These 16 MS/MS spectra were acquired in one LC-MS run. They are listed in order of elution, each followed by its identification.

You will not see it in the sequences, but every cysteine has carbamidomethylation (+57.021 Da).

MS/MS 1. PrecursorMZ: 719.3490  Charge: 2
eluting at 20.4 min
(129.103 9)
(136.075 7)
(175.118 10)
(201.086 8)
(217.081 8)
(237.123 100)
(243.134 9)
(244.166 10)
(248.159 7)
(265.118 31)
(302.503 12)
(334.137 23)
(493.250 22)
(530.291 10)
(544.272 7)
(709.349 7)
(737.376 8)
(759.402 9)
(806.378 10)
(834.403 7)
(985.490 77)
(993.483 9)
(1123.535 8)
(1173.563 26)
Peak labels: y2 +PK (244.17) | y5 +SQA (530.29) | y7 +TQ (759.40) | y9 +PE (985.49) | y9^2 (493.25) | y11 +ST (1173.56) | b2 +TY (265.12) | y1-H2O (129.10) | b3-H2O (334.14) | a2 (237.12) | Imm-Y (136.08)
Best match: TYSTPETQSQAPK [0.90]
Theoretical neutral mass: 1436.6783 Da
Share of listed intensity explained: 75%
Source protein: Protein CDV3 homolog (100122091, A0A7M7GFK5)
Protein positions: 230-242
Protein's organism: Nasonia vitripennis

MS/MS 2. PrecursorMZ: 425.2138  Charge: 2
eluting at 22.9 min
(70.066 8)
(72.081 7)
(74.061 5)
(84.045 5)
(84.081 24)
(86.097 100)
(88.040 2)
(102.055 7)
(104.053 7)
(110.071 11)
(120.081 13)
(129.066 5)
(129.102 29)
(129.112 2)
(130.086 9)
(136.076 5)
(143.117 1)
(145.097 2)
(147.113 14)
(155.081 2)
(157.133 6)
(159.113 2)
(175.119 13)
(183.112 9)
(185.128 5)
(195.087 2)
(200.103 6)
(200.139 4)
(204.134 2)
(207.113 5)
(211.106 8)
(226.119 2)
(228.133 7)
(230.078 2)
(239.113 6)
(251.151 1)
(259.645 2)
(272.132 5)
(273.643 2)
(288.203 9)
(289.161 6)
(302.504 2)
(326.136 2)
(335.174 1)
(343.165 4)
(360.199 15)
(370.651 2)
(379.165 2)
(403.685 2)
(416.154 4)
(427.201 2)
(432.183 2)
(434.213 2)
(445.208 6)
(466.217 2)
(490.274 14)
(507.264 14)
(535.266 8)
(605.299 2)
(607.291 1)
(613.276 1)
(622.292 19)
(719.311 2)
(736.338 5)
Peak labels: y1 +R (175.12) | y2 +N (289.16) | y3 +A (360.20) | y4 +F (507.26) | y5 +D (622.29) | y6 +N (736.34) | b2 +LN (228.13) | b3 +D (343.17) | y2-NH3 (272.13) | y6-NH3 (719.31) | b2-NH3 (211.11) | b3-NH3 (326.14) | a2 (200.14) | internal ND (230.08) | Imm-L/I (86.10) | Imm-D (88.04) | Imm-F (120.08) | Imm-R (129.11)
Best match: LNDFANR [0.99]
Theoretical neutral mass: 848.4141 Da
Share of listed intensity explained: 47%

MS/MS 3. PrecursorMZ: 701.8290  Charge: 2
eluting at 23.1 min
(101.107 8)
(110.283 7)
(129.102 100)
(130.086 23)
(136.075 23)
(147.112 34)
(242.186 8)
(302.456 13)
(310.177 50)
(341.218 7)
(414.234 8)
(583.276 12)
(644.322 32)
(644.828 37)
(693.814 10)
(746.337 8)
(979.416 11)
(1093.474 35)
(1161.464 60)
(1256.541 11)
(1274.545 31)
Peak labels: y1 +K (147.11) | y2 +Y (310.18) | y5 +SGE (583.28) | y6 +Y (746.34) | y10 (1161.46) | y11 +L (1274.55) | b2 +KL (242.19) | b4 +GD (414.23) | b10 (1093.47) | b11 +Y (1256.54) | y1-H2O (129.10) | y1-NH3 (130.09) | a1 (101.11) | Imm-Y (136.08)
Best match: KLGDNEYSGEYK [0.99]
Theoretical neutral mass: 1401.6412 Da
Share of listed intensity explained: 78%
Source protein: Apolipophorins (100120378, A0A7M7G5E8)
Protein positions: 1906-1917
Protein's organism: Nasonia vitripennis

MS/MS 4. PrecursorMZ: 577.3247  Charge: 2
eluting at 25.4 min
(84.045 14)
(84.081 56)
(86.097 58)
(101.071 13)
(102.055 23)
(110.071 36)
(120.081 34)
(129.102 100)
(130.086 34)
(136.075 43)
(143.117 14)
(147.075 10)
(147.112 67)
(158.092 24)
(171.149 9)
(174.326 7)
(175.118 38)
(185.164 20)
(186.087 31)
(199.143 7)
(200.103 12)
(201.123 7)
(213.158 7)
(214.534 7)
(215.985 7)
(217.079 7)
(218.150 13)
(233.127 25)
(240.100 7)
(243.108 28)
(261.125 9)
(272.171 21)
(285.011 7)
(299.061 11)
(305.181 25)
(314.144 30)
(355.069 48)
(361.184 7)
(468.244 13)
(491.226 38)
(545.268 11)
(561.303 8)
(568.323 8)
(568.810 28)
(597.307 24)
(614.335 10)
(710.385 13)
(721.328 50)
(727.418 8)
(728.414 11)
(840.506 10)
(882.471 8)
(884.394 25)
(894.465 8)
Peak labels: y1 +R (175.12) | y2 +P (272.17) | y5 +GER (614.34) | y6 +L (727.42) | y7 +I (840.51) | b2 +NA (186.09) | b3 +G (243.11) | b4 +A (314.14) | b9 (882.47) | y5-NH3 (597.31) | y6-NH3 (710.39) | a2 (158.09) | prec-H2O^2 (568.32) | prec-NH3^2 (568.81) | internal AGA (200.10) | Imm-E-H2O (84.05) | Imm-L/I (86.10) | Imm-E (102.06)
Best match: NAGAILGERPR [0.99]
Theoretical neutral mass: 1152.6364 Da
Share of listed intensity explained: 33%

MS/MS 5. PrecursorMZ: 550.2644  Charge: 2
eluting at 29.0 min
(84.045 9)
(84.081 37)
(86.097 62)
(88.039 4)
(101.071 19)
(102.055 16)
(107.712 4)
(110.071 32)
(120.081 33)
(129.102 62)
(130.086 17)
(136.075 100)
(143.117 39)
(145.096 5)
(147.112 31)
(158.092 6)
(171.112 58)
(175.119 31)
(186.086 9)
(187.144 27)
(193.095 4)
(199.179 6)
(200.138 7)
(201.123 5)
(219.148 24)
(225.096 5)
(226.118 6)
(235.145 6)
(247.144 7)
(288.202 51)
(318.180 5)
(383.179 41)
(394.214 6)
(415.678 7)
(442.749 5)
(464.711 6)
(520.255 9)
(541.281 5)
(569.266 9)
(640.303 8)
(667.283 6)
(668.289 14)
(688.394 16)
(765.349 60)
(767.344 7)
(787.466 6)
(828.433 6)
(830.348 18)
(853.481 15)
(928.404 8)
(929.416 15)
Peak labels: y1 +K (147.11) | y5 (520.26) | y6 +M(+15.99) (667.28) | y7 +Y (830.35) | y7^2 (415.68) | y8 +V (929.42) | b2 +VA (171.11) | y1-H2O (129.10) | y1-NH3 (130.09) | a2 (143.12) | Imm-K-NH3 (84.08) | Imm-Y (136.08)
Best match: VAVYM(+15.99)GCVGK [0.90]
Theoretical neutral mass: 1098.5202 Da
Share of listed intensity explained: 40%

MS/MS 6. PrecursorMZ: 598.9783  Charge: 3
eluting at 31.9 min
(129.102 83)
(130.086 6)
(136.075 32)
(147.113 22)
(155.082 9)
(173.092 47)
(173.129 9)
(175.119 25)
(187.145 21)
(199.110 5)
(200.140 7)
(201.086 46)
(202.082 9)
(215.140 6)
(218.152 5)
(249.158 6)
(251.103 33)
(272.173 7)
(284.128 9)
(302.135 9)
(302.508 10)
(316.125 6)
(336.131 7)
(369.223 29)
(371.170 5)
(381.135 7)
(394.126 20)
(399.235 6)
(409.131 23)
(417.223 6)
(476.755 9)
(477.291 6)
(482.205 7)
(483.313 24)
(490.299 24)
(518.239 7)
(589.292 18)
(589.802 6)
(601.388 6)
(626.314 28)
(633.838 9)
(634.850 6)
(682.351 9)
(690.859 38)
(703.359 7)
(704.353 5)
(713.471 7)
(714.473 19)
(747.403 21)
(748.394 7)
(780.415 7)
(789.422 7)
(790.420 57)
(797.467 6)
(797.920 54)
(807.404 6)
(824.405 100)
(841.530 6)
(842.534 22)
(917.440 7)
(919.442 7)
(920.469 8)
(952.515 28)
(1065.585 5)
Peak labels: y1 +R (175.12) | y2 +P (272.17) | y3 +P (369.22) | y5 +PC (626.31) | y7 +PT (824.41) | y8 +K (952.52) | y8^2 (476.76) | y9 +I (1065.59) | y12^2 +NSN (690.86) | y13^2 +L (747.40) | y14^2 +T (797.92) | b2 +AE (201.09) | b3 +T (302.14) | b12^2 (633.84) | y12-NH3^2 (682.35) | y14-NH3^2 (789.42) | b3-H2O (284.13) | a2 (173.09) | internal TL-CO (187.15) | internal PT (199.11) | internal NS (202.08) | internal TL (215.14) | internal NSN (316.13)
Best match: AETLNSNIKPTPCPPR [0.99]
Theoretical neutral mass: 1793.9094 Da
Share of listed intensity explained: 48%
Source protein: Bee-milk protein (100123792, A0A7M7GGZ9)
Protein positions: 137-152
Protein's organism: Nasonia vitripennis

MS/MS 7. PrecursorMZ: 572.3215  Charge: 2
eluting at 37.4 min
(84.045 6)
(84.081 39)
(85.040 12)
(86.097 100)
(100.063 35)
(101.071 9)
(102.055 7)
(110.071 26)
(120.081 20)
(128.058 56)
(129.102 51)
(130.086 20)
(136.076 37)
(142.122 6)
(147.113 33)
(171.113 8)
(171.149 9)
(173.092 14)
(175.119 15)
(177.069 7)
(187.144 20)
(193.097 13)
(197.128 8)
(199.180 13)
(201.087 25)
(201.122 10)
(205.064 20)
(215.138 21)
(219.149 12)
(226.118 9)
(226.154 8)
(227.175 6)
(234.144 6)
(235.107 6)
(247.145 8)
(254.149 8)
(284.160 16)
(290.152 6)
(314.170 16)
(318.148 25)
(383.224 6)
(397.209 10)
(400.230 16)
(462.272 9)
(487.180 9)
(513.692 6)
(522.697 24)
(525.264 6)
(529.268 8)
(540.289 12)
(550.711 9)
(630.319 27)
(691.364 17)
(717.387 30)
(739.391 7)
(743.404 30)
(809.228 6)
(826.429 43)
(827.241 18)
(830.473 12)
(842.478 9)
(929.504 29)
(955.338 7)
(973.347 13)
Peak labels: y1 +R (175.12) | y3 +PQ (400.23) | y4 +E (529.27) | y5 +T (630.32) | y6 +L (743.40) | y7 +V (842.48) | y8 +S (929.50) | b2 +IT (215.14) | b2-H2O (197.13) | b3-H2O (284.16) | b4-H2O (383.22) | a2 (187.14) | Imm-E-H2O (84.05) | Imm-L/I (86.10) | Imm-Q (101.07) | Imm-E (102.06)
Best match: ITSVLTEPQR [0.99]
Theoretical neutral mass: 1142.6295 Da
Share of listed intensity explained: 29%
Source protein: Talin-1 (A0A7M7H5R8)
Protein positions: 507-516
Protein's organism: Nasonia vitripennis

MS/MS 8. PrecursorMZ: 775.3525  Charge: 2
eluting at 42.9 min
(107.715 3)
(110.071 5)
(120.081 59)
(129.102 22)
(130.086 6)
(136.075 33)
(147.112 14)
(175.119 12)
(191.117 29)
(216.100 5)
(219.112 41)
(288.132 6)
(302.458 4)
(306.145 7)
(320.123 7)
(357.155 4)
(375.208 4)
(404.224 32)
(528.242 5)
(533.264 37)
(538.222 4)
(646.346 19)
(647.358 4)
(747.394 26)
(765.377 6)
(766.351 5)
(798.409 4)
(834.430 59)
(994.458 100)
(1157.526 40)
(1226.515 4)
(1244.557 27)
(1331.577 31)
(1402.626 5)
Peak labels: y1 +R (175.12) | y4 +GTA (404.22) | y5 +E (533.26) | y6 +I (646.35) | y7 +T (747.39) | y8 +S (834.43) | y9 +C (994.46) | y10 +Y (1157.53) | y11 +S (1244.56) | y12 +S (1331.58) | y13 +A (1402.63) | b2 +FA (219.11) | b3 +S (306.15) | b3-H2O (288.13) | b5-H2O (538.22) | a2 (191.12) | prec-H2O^2 (766.35) | Imm-F (120.08) | Imm-Y (136.08)
Best match: FASSYCSTIEGTAR [0.99]
Theoretical neutral mass: 1548.6879 Da
Share of listed intensity explained: 85%

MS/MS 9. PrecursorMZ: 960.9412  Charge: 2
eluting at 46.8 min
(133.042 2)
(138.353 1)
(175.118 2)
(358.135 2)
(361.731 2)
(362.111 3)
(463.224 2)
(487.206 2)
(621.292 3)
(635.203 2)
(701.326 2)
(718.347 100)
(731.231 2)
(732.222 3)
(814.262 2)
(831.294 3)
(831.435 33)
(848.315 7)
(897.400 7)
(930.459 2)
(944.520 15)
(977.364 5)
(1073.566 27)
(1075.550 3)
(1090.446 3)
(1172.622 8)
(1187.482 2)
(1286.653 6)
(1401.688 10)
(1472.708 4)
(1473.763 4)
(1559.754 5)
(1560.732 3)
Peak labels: y1 +R (175.12) | y4 +SNS (463.22) | y6 +GT (621.29) | y7 +P (718.35) | y8 +L (831.44) | y9 +I (944.52) | y10 +E (1073.57) | y11 +V (1172.62) | y12 +N (1286.65) | y13 +D (1401.69) | y14 +A (1472.71) | y15 +S (1559.75) | b3 +NSC (362.11) | b6 +SAD (635.20) | b8 +NV (848.32) | b9 +E (977.36) | b10 +I (1090.45) | y7-NH3 (701.33) | b7-H2O (731.23) | b7-NH3 (732.22) | b8-NH3 (831.29) | Imm-C(cam) (133.04)
Best match: NSCSADNVEILPGTSNSR [0.99]
Theoretical neutral mass: 1919.8643 Da
Share of listed intensity explained: 90%
Source protein: UBX domain-containing protein (100116516, A0A7M7G387)
Protein positions: 84-101
Protein's organism: Nasonia vitripennis

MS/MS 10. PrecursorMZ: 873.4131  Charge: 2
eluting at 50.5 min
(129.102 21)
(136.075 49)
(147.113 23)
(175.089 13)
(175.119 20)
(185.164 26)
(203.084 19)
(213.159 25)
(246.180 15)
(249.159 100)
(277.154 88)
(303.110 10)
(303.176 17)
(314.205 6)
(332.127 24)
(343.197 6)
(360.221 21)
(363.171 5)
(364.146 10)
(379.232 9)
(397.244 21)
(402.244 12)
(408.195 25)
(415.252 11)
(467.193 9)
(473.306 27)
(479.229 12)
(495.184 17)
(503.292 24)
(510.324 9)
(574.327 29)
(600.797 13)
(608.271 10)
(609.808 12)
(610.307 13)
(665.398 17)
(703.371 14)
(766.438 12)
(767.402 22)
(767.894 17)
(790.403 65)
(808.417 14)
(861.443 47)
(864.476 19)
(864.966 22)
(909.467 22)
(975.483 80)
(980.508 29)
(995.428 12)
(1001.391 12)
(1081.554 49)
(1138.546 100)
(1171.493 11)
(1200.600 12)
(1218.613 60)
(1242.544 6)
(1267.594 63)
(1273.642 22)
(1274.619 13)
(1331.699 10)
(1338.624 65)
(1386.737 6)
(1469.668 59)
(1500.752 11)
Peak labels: y1 +R (175.12) | y2 +Q (303.18) | y3 +V (402.24) | y4 +T (503.29) | y5 +A (574.33) | y6 +E (703.37) | y7 +S (790.40) | y8 +A (861.44) | y9 +N (975.48) | y10 +Y (1138.55) | y11 +E (1267.59) | y12 +A (1338.62) | y13 +M (1469.67) | b2 +YI (277.15) | b3 +M (408.20) | b4 +A (479.23) | b5 +E (608.27) | a2 (249.16) | internal MA-CO (175.09) | internal MA (203.08) | internal MAE (332.13) | internal AEY (364.15) | Imm-Y (136.08)
Best match: YIMAEYNASEATVQR [0.99]
Theoretical neutral mass: 1744.8090 Da
Share of listed intensity explained: 58%
Source protein: H15 domain-containing protein (100116183, A0A7M7G1N2)
Protein positions: 35-49
Protein's organism: Nasonia vitripennis
Probably mixed in: LVTTLHTATGYDLNVK, charge 2, m/z 873.47; its peaks: y1 (147.11) | b2 (213.16) | y2 (246.18) | b3 (314.21) | y3 (360.22) | b4 (415.25) | y4 (473.31) | b6 (665.40) | y7 (808.42) | y8 (909.47) | y9 (980.51) | y10 (1081.55) | y11 (1218.61) | b12 (1273.64) | y12 (1331.70)

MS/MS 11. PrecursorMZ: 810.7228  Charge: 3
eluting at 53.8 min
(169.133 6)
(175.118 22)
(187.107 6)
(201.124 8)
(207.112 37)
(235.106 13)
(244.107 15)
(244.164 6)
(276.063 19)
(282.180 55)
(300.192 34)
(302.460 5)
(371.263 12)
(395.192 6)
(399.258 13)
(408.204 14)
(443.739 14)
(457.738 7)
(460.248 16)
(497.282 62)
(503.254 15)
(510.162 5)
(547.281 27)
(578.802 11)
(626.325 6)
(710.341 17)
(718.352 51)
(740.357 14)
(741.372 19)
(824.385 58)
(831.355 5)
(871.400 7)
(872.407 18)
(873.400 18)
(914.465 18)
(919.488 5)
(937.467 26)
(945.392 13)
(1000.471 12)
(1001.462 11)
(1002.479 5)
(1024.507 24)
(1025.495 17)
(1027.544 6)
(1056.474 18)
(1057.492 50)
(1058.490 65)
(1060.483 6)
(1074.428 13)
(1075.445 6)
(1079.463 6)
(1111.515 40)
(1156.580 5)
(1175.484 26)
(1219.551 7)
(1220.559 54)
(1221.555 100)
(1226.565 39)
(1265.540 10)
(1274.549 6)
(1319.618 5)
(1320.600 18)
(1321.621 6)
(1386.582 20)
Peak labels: y3 +TM(+15.99)K (395.19) | y7 (831.36) | y8 +N (945.39) | y9 +E (1074.43) | y10 +T (1175.48) | y11 +V (1274.55) | b7 (718.35) | b8^2 +P (408.20) | b9 +V (914.47) | b9^2 (457.74) | b10 +I (1027.54) | b11 +E (1156.58) | b11^2 (578.80) | y12-NH3 (1386.58) | b20-NH3^2 (1060.48)
Best match: KM(+15.99)AASVNPVIEVTENSGEYTM(+15.99)K [0.90]
Theoretical neutral mass: 2429.1454 Da
Share of listed intensity explained: 16%
Source protein: Fatty acid-binding protein, muscle (100120312, A0A7M7G8K8)
Protein positions: 32-53
Protein's organism: Nasonia vitripennis
Probably mixed in: VSLVYGQMNEPPGAR, charge 2, m/z 809.41; its peaks: y1 (175.12) | b2 (187.11) | b4 (399.26) | y5 (497.28) | y6 (626.33) | y7 (740.36) | y8 (871.40) | y10 (1056.47)

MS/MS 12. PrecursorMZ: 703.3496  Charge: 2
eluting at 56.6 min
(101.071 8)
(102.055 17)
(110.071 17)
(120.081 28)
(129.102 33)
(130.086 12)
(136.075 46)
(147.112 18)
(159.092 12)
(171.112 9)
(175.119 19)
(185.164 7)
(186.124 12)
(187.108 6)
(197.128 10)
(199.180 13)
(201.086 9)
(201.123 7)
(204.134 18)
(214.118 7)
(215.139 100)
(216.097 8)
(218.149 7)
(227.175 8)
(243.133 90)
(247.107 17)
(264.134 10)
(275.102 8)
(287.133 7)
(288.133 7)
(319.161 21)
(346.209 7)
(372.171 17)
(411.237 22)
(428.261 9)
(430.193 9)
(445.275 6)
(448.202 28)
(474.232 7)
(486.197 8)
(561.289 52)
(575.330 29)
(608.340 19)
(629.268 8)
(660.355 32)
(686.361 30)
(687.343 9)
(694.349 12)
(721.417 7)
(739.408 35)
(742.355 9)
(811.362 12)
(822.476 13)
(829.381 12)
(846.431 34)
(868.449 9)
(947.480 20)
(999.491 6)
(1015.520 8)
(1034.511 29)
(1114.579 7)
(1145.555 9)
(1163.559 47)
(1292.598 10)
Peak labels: y1 +K (147.11) | y2 +G (204.13) | y3 +D (319.16) | y4 +E (448.20) | y5 +I (561.29) | y6 +V (660.36) | y7 +W (846.43) | y8 +T (947.48) | y9 +S (1034.51) | y10 +E (1163.56) | y11 +E (1292.60) | b2 +LE (243.13) | b3 +E (372.17) | y1-H2O (129.10) | y1-NH3 (130.09) | y2-H2O (186.12) | y2-NH3 (187.11) | y4-H2O (430.19) | y10-H2O (1145.56) | a2 (215.14) | internal TW (288.13) | internal STWV (474.23) | Imm-E (102.06) | Imm-W (159.09)
Best match: LEESTWVIEDGK [0.99]
Theoretical neutral mass: 1404.6773 Da
Share of listed intensity explained: 55%
Source protein: Nuclear migration protein nudC (100114153, A0A7M7IMM4)
Protein positions: 234-245
Protein's organism: Nasonia vitripennis

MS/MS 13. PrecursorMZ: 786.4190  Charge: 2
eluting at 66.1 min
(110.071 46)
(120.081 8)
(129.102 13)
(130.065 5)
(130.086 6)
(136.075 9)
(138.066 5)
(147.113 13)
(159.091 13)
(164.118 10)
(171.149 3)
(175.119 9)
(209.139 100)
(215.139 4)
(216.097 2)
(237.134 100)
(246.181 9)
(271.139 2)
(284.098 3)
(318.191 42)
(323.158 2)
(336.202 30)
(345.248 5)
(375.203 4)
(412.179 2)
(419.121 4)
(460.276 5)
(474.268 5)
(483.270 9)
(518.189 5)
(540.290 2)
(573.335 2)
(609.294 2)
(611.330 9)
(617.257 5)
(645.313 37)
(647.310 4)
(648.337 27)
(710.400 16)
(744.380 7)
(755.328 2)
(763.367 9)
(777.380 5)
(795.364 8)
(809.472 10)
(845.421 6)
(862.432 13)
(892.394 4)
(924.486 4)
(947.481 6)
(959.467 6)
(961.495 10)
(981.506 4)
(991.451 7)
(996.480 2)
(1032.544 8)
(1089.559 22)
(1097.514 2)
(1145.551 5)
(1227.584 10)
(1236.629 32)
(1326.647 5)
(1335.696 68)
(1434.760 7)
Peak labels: y1 +K (147.11) | y2 +V (246.18) | y3 +V (345.25) | y4 +D (460.28) | y6 +GM (648.34) | y7 +D (763.37) | y8 +V (862.43) | y9 +V (961.50) | y10 +A (1032.54) | y11 +G (1089.56) | y12 +F (1236.63) | y13 +V (1335.70) | y14 +V (1434.76) | b2 +HV (237.13) | b3 +V (336.20) | b4 +F (483.27) | b5 +G (540.29) | b6 +A (611.33) | b7 +V (710.40) | b8 +V (809.47) | b9 +D (924.49) | b10 +G (981.51) | b12 +MD (1227.58) | b13 +V (1326.65) | y1-H2O (129.10) | y1-NH3 (130.09) | b3-H2O (318.19) | a2 (209.14) | internal VFGA (375.20) | internal DGMD (419.12) | Imm-H (110.07) | Imm-F (120.08)
Best match: HVVFGAVVDGMDVVK [0.99]
Theoretical neutral mass: 1570.8177 Da
Share of listed intensity explained: 77%
Source protein: Peptidyl-prolyl cis-trans isomerase (100114083, K7IM71)
Protein positions: 126-140
Protein's organism: Nasonia vitripennis

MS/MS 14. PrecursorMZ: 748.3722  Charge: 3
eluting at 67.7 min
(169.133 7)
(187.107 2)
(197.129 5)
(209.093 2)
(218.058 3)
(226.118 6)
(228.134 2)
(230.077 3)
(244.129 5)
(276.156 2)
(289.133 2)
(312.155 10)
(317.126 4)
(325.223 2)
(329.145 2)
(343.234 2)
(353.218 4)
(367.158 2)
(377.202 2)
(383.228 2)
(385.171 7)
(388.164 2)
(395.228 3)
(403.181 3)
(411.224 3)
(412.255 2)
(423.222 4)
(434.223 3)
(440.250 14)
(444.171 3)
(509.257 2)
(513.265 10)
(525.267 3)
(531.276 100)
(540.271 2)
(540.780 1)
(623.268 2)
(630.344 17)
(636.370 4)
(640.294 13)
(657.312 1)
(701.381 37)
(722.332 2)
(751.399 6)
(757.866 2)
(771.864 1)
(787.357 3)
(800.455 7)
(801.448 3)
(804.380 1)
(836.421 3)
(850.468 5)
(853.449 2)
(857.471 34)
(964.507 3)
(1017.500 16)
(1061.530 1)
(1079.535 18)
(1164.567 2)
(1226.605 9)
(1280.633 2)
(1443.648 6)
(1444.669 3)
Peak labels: y2 +EK (276.16) | y3 +T (377.20) | y4 +G (434.22) | y5 +P (531.28) | y6 +V (630.34) | y7 +A (701.38) | y8 +V (800.46) | y9 +G (857.47) | y10 +C (1017.50) | y10^2 (509.26) | y11 +F (1164.57) | b2 +DK (244.13) | b4 +PV (440.25) | b6 +PV (636.37) | b7 +D (751.40) | b8 +V (850.47) | b9 +N (964.51) | b10 +D (1079.54) | b10^2 (540.27) | b11 +F (1226.61) | b13 +CG (1443.65) | b13^2 (722.33) | b14^2 +V (771.86) | y5-H2O (513.27) | b2-H2O (226.12) | b4-NH3 (423.22) | b10-H2O (1061.53) | a4 (412.26) | internal PV-CO (169.13) | internal PV (197.13) | internal CG (218.06) | internal GVA (228.13) | internal ND (230.08) | internal PVD (312.16) | internal CGV (317.13) | internal KPV (325.22) | internal DVN (329.15) | internal PGTE (385.17) | internal CGVA (388.16) | internal VPVD (411.22) | internal DVND (444.17) | internal PVDVN (525.27) | internal PVDVND (640.29)
Best match: DKPVPVDVNDFCGVAVPGTEK [0.99]
Theoretical neutral mass: 2242.0940 Da
Share of listed intensity explained: 90%
Source protein: Peptidase S1 domain-containing protein (100114610, A0A7M7IQW6)
Protein positions: 192-212
Protein's organism: Nasonia vitripennis

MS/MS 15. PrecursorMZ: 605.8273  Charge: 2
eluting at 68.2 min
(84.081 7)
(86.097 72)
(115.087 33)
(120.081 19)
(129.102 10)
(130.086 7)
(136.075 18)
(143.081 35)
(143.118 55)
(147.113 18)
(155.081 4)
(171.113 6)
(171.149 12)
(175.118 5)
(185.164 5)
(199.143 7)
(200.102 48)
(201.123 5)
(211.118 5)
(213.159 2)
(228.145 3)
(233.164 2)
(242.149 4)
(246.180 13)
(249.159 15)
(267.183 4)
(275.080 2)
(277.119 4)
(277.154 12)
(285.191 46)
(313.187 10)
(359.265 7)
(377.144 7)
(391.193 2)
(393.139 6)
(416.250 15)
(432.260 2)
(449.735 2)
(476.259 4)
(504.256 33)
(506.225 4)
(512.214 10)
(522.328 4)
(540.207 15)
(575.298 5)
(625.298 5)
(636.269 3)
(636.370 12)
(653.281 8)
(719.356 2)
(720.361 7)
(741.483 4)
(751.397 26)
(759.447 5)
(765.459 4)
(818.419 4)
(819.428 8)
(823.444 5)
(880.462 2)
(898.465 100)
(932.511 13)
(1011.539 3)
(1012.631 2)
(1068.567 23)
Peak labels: y1 +K (147.11) | y2 +V (246.18) | y3 +I (359.27) | y4 +Y (522.33) | y5 +N (636.37) | y6 +D (751.40) | y7 +F (898.47) | y7^2 (449.74) | y8 +I (1011.54) | y9 +G (1068.57) | b2 +AA (143.08) | b3 +G (200.10) | b4 +I (313.19) | y1-H2O (129.10) | y1-NH3 (130.09) | y7-H2O (880.46) | a2 (115.09) | a4 (285.19) | internal GI-CO (143.12) | internal GI (171.11) | internal IV-CO (185.16) | internal IV (213.16) | internal AGI (242.15) | internal YI-CO (249.16) | internal YI (277.15) | internal FDN (377.14) | internal DNY (393.14) | internal DNYI (506.23) | internal FDNY (540.21) | Imm-K-NH3 (84.08) | Imm-L/I (86.10) | Imm-F (120.08) | Imm-Y (136.08)
Best match: AAGIFDNYIVK [0.99]
Theoretical neutral mass: 1209.6394 Da
Share of listed intensity explained: 77%
Source protein: T-complex protein 1 subunit zeta (100116924, A0A7M7G7V0)
Protein positions: 491-501
Protein's organism: Nasonia vitripennis

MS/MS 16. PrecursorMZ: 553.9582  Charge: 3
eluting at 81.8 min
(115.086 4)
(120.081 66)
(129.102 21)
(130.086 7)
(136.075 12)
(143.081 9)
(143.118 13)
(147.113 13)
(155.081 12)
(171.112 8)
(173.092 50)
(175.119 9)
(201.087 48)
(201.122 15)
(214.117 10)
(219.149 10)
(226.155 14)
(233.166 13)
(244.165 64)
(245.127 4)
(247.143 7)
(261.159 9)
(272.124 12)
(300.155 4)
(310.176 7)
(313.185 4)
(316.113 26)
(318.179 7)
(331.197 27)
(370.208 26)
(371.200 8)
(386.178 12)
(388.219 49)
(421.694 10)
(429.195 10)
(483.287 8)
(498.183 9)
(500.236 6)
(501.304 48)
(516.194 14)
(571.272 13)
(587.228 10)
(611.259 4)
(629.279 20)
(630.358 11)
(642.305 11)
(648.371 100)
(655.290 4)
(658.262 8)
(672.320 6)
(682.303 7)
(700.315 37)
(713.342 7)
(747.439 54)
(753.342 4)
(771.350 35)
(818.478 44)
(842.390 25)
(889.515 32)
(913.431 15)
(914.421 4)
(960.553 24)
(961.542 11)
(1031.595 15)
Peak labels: y1 +K (147.11) | y2 +P (244.17) | y3 +S (331.20) | y4 +G (388.22) | y5 +L (501.30) | y6 +F (648.37) | y7 +V (747.44) | y8 +A (818.48) | y9 +A (889.52) | y10 +A (960.55) | y11 +A (1031.60) | y13^2 +DI (630.36) | b2 +AE (201.09) | b3 +A (272.12) | b5 +ED (516.19) | b6 +I (629.28) | b7 +A (700.32) | b8 +A (771.35) | b9 +A (842.39) | b10 +A (913.43) | y1-H2O (129.10) | y1-NH3 (130.09) | y2-H2O (226.16) | y3-H2O (313.19) | y4-H2O (370.21) | b5-H2O (498.18) | b7-H2O (682.30) | b8-H2O (753.34) | a2 (173.09) | a7 (672.32) | internal AA-CO (115.09) | internal AA (143.08) | internal AV-CO (143.12) | internal AV (171.11) | internal AAA (214.12) | internal VF-CO (219.15) | internal FL-CO (233.17) | internal VF (247.14) | internal FL (261.16) | internal DIA (300.16) | internal AED (316.11) | internal AVF (318.18) | internal AEDI (429.20) | Imm-F (120.08)
Best match: AEAEDIAAAAVFLGSPK [0.99]
Theoretical neutral mass: 1658.8516 Da
Share of listed intensity explained: 86%

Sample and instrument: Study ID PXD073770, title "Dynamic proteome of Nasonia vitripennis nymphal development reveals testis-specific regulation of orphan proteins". The specimen is from Nasonia vitripennis. Protein cleavage by trypsin. Spectra from Q Exactive HF.